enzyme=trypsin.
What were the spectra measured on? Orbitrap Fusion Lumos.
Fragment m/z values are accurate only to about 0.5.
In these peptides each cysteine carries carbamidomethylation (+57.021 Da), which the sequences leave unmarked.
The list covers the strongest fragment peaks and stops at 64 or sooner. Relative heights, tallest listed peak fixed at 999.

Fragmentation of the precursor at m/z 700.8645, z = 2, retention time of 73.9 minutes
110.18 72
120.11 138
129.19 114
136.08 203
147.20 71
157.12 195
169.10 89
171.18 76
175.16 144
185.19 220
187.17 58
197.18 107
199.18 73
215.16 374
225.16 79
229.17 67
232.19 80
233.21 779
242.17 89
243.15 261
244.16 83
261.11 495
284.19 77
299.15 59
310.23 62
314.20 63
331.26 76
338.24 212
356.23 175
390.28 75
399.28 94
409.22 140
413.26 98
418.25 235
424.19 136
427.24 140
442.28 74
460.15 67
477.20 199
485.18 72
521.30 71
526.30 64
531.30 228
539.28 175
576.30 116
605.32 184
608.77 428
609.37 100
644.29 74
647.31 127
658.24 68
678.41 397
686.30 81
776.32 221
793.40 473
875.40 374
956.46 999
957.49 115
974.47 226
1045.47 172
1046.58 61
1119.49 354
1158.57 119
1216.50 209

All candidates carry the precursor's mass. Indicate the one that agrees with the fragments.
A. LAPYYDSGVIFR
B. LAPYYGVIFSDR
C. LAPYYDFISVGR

Answer: C

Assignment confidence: 0.99
Fragment matches:
956.46  y8
793.40  y7
608.77  y10(2+)
678.41  y6
215.16  y2-NH3
1119.49  y9
418.25  y4
531.30  y5
776.32  y7-NH3
185.19  b2
1216.50  y10
136.08  imm Y
157.12  a2 or y1-H2O
175.16  y1
427.24  b4-H2O
120.11  imm F
957.49  y8 M+1
232.19  y2
331.26  y3
644.29  y11(2+)
314.20  y3-NH3